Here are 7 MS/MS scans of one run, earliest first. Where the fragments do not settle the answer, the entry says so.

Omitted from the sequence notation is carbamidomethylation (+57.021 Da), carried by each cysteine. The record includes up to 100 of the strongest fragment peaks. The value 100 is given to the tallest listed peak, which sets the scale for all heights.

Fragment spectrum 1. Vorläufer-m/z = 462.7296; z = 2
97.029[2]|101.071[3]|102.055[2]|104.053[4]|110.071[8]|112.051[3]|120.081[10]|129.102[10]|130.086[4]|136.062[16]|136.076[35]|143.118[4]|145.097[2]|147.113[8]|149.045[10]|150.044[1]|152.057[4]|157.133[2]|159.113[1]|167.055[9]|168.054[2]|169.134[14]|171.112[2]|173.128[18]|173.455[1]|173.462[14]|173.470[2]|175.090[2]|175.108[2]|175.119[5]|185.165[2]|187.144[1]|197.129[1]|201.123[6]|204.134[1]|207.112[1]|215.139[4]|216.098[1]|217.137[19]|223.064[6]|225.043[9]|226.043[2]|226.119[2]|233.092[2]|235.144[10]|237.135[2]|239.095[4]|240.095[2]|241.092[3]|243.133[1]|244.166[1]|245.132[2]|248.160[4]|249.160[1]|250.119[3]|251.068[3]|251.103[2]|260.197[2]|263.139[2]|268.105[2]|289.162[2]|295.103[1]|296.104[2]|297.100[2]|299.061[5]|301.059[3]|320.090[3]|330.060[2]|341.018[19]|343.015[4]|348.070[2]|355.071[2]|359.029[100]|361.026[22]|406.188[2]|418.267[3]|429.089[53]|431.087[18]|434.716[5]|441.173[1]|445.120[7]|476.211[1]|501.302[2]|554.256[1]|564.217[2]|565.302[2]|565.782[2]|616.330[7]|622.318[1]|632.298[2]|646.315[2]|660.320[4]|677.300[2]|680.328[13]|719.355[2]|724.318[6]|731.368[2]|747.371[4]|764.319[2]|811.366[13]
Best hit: IMDM(+15.99)GITK
Confidence: high
Alternative assignments: nothing close
PTMs: oxidation on M4; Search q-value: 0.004
Annotated peaks: immonium M = 104.05, y1-H2O = 129.10, y1-NH3 = 130.09, y1 = 147.11, y4-NH3²⁺ = 201.12, a2 = 217.14, b2 = 245.13, y2 = 248.16, y7²⁺ = 406.19, y4 = 418.27, y5-CH4SO = 501.30, b5 = 564.22, y5 = 565.30, y6-CH4SO = 616.33, b6 = 677.30, y6 = 680.33, y7-CH4SO = 747.37, y7 = 811.37

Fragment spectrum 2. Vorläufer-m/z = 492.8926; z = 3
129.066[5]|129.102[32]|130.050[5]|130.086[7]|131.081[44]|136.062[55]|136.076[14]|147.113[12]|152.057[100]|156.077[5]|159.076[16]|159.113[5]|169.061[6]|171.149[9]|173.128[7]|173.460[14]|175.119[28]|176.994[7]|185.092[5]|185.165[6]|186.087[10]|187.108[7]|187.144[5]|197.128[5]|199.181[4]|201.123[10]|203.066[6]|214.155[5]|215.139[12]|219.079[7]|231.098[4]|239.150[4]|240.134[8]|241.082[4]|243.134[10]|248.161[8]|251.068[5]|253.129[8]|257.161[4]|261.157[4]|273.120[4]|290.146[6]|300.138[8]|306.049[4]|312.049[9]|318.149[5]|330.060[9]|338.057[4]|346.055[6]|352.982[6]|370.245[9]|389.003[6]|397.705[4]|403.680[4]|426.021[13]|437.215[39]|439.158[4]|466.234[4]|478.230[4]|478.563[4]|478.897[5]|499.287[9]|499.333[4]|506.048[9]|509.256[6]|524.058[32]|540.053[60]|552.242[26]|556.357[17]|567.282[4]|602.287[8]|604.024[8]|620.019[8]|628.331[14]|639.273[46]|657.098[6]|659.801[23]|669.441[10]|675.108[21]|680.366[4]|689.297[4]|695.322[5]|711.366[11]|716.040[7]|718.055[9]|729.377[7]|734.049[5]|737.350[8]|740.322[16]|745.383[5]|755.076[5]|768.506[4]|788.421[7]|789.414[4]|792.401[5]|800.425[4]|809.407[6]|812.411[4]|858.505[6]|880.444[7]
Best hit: SADGEHAELTSMTK
Confidence: high
Alternative assignments: nothing close
PTMs: none; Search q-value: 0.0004
Annotated peaks: y1-H2O = 129.10, y1-NH3 = 130.09, a2 = 131.08, y1 = 147.11, b2 = 159.08, y2 = 248.16, y4 = 466.23, y9²⁺ = 509.26, y5 = 567.28, y11²⁺ = 602.29, y12²⁺ = 659.80, y6 = 680.37, y13²⁺ = 695.32, y7 = 809.41, y8 = 880.44

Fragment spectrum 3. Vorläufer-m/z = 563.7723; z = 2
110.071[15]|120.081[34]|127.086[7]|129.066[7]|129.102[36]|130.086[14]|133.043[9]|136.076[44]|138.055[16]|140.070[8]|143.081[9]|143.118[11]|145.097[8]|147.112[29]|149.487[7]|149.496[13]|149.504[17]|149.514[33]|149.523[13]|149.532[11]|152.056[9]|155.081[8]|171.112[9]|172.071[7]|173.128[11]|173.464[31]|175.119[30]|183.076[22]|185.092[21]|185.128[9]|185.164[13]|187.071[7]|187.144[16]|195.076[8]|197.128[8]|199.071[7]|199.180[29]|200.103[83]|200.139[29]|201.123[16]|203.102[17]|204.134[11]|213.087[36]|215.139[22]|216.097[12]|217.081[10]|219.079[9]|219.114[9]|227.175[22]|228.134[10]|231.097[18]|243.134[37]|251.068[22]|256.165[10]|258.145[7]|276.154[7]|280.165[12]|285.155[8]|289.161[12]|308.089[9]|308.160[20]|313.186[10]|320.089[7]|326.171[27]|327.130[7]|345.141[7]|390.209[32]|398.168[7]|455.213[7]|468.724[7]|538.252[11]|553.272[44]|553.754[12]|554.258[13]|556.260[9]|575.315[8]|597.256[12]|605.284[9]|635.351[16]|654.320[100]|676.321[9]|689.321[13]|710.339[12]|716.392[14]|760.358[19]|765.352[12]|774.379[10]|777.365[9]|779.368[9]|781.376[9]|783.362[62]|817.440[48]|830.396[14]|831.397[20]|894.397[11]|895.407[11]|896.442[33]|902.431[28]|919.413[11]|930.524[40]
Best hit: ETLETYTNR
Confidence: very high
Alternative assignments: nothing close
PTMs: none; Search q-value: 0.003
Annotated peaks: immonium Y = 136.08, y1 = 175.12, a2 = 203.10, b2-H2O = 213.09, b2 = 231.10, y2 = 289.16, b3-H2O = 326.17, y3 = 390.21, b4-H2O = 455.21, y4 = 553.27, b5-H2O = 556.26, y5 = 654.32, y6-H2O = 765.35, y6 = 783.36, y7 = 896.44

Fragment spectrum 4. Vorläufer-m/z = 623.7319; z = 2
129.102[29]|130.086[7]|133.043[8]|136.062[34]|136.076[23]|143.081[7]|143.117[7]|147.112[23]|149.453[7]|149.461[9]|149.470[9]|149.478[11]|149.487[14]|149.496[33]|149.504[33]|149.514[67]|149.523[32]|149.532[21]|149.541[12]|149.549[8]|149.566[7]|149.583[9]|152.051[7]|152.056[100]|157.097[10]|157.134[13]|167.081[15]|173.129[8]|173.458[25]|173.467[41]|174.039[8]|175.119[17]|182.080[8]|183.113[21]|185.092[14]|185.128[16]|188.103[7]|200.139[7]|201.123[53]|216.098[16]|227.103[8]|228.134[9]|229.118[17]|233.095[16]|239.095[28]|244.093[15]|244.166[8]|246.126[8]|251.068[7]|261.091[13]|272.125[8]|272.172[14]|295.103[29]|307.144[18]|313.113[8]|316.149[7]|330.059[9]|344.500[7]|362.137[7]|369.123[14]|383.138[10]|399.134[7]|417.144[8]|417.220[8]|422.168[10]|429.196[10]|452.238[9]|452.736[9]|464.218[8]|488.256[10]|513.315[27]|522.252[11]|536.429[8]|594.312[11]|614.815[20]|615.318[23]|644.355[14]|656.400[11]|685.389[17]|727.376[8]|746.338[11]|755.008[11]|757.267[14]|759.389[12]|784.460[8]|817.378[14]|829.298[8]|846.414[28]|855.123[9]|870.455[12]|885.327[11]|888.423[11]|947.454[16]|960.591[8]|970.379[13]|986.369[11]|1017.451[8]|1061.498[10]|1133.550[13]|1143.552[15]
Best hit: EMTGAGMM(+15.99)DCK
Confidence: low
Alternative assignments: EMTGAGM(+15.99)MDCK (very low)
The peaks do not settle the modification site.
Annotated peaks for the leading candidate: y1-H2O = 129.10, y1-NH3 = 130.09, immonium C(cam) = 133.04, y1 = 147.11, a2 = 233.10, b2 = 261.09, y2 = 307.14, b3 = 362.14, y3 = 422.17, y6 = 757.27, y8 = 885.33, y9 = 986.37

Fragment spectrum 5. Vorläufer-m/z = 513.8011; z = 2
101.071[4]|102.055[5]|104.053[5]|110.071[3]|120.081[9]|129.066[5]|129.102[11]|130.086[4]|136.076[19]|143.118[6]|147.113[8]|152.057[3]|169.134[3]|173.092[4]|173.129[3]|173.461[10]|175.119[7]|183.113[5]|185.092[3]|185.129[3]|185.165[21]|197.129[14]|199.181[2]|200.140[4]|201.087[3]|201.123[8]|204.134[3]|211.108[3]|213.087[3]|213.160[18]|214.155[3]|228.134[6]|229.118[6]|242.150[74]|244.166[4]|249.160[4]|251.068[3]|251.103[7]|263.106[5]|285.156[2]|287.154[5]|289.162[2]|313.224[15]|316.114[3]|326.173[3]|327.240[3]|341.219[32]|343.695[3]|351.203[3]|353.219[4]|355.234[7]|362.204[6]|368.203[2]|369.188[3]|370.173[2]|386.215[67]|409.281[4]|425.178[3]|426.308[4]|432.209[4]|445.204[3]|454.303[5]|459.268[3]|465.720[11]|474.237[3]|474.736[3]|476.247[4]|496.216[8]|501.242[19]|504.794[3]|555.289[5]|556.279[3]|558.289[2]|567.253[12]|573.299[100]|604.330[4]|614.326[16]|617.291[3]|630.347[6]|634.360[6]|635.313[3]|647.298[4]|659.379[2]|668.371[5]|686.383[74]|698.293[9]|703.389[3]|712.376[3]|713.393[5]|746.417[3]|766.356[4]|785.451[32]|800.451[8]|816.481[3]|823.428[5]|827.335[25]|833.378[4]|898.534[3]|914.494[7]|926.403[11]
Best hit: GALVLPNGTGK
Confidence: very high
Alternative assignments: nothing close
PTMs: none; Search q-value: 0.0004
Annotated peaks: a2 = 101.07, b2 = 129.07, y1-H2O = 129.10, y1-NH3 = 130.09, y1 = 147.11, AL internal = 185.13, LV-CO internal = 185.17, y2 = 204.13, LV internal = 213.16, a3 = 214.16, b3 = 242.15, y6²⁺ = 287.15, a4 = 313.22, b4 = 341.22, y7²⁺ = 343.70, y4 = 362.20, PNGT internal = 370.17, a5 = 426.31, b5 = 454.30, y5 = 476.25, p-H2O²⁺ = 504.79, y6-H2O = 555.29, y6 = 573.30, y7-H2O = 668.37, y7 = 686.38, y8 = 785.45, y9 = 898.53

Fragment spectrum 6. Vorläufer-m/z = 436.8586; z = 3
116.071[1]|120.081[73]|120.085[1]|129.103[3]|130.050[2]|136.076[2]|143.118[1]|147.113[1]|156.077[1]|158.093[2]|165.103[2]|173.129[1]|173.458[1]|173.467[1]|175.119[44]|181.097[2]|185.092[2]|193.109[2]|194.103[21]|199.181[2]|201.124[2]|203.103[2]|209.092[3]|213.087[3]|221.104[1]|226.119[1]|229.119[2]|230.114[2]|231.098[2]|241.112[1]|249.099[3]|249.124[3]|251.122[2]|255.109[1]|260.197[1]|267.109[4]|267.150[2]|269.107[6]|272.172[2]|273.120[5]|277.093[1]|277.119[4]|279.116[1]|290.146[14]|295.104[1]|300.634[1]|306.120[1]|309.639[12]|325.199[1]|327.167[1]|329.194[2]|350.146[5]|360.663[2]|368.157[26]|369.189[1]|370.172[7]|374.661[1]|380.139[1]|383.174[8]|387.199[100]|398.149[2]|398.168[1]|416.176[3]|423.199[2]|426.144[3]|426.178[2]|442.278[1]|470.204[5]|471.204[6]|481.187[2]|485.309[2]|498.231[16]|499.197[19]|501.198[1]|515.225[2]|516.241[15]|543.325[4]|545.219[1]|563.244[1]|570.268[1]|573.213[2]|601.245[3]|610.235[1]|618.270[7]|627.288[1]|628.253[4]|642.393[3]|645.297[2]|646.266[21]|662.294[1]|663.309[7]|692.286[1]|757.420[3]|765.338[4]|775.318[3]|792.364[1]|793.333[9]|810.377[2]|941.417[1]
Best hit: TEHMFFEPDR
Confidence: very high
Alternative assignments: nothing close
PTMs: none; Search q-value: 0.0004
Annotated peaks: immonium F = 120.08, y1-NH3 = 158.09, y1 = 175.12, y3²⁺ = 194.10, a2 = 203.10, b2-H2O = 213.09, b2 = 231.10, HM-CO internal = 241.11, EH-H2O internal = 249.10, FE-CO internal = 249.12, MF-CO internal = 251.12, EH internal = 267.11, HM internal = 269.11, y2-NH3 = 273.12, FE internal = 277.12, MF internal = 279.12, y2 = 290.15, b3-H2O = 350.15, b3 = 368.16, y3-H2O = 369.19, y3-NH3 = 370.17, EHM-H2O internal = 380.14, y3 = 387.20, EHM internal = 398.15, HMF internal = 416.18, a4 = 471.20, b4-H2O = 481.19, y4-H2O = 498.23, b4 = 499.20, y4 = 516.24, EHMF internal = 545.22, HMFF internal = 563.24, a5 = 618.27, b5-H2O = 628.25, y5-H2O = 645.30, b5 = 646.27, y5 = 663.31, a6 = 765.34, b6-H2O = 775.32, y6-H2O = 792.36, b6 = 793.33, y6 = 810.38, y7 = 941.42

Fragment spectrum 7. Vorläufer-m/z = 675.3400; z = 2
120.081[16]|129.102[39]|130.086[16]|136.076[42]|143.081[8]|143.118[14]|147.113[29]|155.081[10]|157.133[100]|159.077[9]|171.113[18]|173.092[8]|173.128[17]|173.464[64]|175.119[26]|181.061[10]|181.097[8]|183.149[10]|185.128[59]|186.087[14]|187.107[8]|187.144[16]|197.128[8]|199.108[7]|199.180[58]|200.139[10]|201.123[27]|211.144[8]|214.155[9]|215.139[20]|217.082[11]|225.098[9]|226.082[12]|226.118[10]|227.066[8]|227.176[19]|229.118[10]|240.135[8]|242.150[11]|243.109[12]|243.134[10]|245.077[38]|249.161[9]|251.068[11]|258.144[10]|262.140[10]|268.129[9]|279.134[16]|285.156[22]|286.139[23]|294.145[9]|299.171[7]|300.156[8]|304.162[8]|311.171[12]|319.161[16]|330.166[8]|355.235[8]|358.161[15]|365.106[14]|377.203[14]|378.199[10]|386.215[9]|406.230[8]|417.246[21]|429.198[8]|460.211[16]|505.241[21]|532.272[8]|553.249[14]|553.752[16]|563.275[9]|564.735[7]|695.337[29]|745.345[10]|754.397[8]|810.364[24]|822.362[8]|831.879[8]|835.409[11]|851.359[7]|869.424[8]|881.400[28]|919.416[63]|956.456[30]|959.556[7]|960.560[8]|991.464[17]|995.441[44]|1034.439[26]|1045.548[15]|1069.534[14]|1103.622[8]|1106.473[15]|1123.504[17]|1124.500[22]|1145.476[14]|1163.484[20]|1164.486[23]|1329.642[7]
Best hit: LLQNADYDIER
Confidence: low
Alternative assignments: LLQNADYDLER (low)
Mass alone cannot separate the I and L versions.
Annotated peaks for the leading candidate: immonium Y = 136.08, y1 = 175.12, a2 = 199.18, b2 = 227.18, y2 = 304.16, b3 = 355.24, DIE internal = 358.16, y3 = 417.25, y4 = 532.27, y9-H2O²⁺ = 553.25, y9-H2O²⁺ 13C = 553.75, y5 = 695.34, y6 = 810.36, y7 = 881.40, y8 = 995.44, y9-NH3 = 1106.47, y9 = 1123.50, y9 13C = 1124.50
Further peaks fit a co-eluting peptide: ALEDPTSEWGDK (2+, m/z 674.31): y1 = 147.11, b2 = 185.13, y2 = 262.14, y3 = 319.16, b4 = 429.20, y4 = 505.24, y7 = 822.36, y8 = 919.42, y9 = 1034.44, y10 = 1163.48

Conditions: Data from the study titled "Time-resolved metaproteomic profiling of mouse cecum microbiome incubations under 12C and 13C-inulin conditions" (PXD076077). Mouse cecal microbial communities were incubated anaerobically in diluted medium with inulin, either unlabeled or uniformly 13C-labeled, to trace substrate assimilation into proteins by proteomic stable isotope probing. Samples were taken over a 24-hour time course (0–24 h) with biological replicates and analysed by label-free metaproteomics. Proteins were proteolysed with trypsin. Setup: Orbitrap Fusion, HCD.